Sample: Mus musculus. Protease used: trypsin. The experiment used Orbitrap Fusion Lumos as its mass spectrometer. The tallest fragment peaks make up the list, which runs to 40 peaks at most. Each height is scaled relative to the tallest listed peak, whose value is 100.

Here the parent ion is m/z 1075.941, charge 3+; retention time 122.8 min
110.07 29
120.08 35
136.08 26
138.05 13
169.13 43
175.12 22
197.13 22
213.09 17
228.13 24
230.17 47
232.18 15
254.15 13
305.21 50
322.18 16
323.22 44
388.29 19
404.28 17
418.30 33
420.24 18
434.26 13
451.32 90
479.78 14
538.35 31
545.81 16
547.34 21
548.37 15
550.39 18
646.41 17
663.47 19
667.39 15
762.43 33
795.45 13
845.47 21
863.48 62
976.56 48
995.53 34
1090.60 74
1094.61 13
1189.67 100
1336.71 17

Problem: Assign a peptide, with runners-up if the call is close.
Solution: (tmtpro)-LETNTLNVM(ox)LGTLNLALVAEQESK(tmtpro)
ID confidence: 90%
Next best: none

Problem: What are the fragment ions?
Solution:
m/z 1189.67: b8
m/z 451.32: y1
m/z 1090.60: b7
m/z 863.48: b5
m/z 305.21: cleaved tag
m/z 976.56: b6
m/z 995.53: y6
m/z 762.43: b4
m/z 418.30: b1
m/z 538.35: y2
m/z 228.13: internal-LN
m/z 547.34: b2
m/z 845.47: b5-H2O
m/z 1336.71: b9
m/z 667.39: y3
m/z 795.45: y4

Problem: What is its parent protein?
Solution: E3 ubiquitin-protein ligase UBR4 (Ubr4, A2AN08), residues 4525 to 4548.